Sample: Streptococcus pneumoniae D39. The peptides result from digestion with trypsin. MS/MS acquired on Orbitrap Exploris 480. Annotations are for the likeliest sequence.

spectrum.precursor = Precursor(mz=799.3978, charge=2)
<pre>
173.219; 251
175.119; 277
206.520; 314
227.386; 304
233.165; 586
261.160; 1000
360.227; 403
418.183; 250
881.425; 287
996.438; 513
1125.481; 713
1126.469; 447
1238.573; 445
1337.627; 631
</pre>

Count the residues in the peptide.
It has 13 residues.

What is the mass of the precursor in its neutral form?
Result 1596.781 Da; calc: (m/z − 1.00728) × 2.

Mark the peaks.
175.12 (y1); 996.44 (y8); 1125.48 (y9); 1238.57 (y10); 1337.63 (y11); 261.16 (b2); 360.23 (b3); 233.17 (a2)

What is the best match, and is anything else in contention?
IFVLEDDFSQQTR
Conf.: 0.99

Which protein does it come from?
Response regulator BlpR (blpR, A0A0H2ZLB7), residues 3 to 15.

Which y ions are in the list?
y1, y8, y9, y10 and y11.

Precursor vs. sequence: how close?
The expected m/z is 799.3965, making the error +1.7 ppm.

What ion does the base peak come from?
m/z: 261.160 | Ion: b2 | Description: the first 2 residues (IF), charge 1+